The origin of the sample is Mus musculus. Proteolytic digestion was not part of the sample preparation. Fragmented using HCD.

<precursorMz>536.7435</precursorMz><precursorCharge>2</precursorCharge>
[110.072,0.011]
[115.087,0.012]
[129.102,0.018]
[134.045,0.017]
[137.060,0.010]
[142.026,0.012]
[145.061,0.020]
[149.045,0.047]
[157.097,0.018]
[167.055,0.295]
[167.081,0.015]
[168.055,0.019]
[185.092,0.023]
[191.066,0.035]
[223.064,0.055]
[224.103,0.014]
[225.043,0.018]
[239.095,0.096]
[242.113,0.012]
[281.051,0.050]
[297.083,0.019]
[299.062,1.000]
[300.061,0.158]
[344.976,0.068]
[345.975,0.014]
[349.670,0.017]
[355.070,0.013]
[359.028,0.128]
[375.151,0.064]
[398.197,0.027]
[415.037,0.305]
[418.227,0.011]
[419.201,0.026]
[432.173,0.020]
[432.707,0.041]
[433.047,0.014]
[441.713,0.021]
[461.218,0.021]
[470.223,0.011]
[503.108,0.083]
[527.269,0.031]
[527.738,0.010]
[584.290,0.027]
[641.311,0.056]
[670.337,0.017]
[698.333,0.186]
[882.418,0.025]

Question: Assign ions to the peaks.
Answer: 134.045 (y1) | 191.066 (y2) | 349.670 (b10^2+) | 375.151 (y4) | 398.197 (b11^2+) | 432.173 (y5) | 432.707 (b12-H2O^2+) | 441.713 (b12^2+) | 461.218 (b13-H2O^2+) | 470.223 (b13^2+) | 527.269 (b7) | 527.738 (precursor-H2O^2+) | 584.290 (b8) | 641.311 (b9) | 670.337 (a10) | 698.333 (b10) | 882.418 (b12)

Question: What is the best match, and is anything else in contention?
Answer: GGARGGAGGGPSGD
Probability: 99%

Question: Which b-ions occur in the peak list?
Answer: b7, b8, b9, b10, b11, b12 and b13.